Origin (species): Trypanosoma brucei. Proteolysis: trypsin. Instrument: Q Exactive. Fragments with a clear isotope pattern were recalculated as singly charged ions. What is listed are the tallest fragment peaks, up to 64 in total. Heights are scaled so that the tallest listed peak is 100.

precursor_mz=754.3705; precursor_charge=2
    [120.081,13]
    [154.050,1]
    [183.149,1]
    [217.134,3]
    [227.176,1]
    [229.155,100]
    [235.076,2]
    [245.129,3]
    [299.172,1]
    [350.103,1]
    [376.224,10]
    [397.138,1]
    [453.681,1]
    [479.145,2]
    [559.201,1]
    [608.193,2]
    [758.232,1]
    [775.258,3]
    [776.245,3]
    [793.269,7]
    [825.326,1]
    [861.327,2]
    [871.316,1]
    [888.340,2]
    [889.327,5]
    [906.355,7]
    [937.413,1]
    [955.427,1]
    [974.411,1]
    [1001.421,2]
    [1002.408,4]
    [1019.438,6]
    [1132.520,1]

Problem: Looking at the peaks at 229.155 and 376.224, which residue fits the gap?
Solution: The spacing of 147.069 matches phenylalanine (F), whose residue mass is 147.068.

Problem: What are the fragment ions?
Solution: {"120.08": "immonium F", "217.13": "internal FP-CO", "227.18": "internal LL", "229.16": "y2", "235.08": "b2", "245.13": "internal FP", "299.17": "internal NAL", "350.10": "b3", "376.22": "y3", "479.15": "b4", "608.19": "b5", "775.26": "b7-H2O", "776.25": "b7-NH3", "793.27": "b7", "888.34": "b8-H2O", "889.33": "b8-NH3", "906.36": "b8", "1001.42": "b9-H2O", "1002.41": "b9-NH3", "1019.44": "b9", "1132.52": "b10"}

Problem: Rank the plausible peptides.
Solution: {"SM[+15.9949]DEENALLLFPL": "very strong"}

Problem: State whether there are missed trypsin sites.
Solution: No, none.

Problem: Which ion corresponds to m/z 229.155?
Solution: The ion y2 accounts for m/z 229.155: the last 2 residues (PL), charge 1+.

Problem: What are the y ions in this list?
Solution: y2 and y3.

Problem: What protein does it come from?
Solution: Sodium stibogluconate resistance protein (Tb07.27E10.660, Q57ZF5), residues 421 to 433.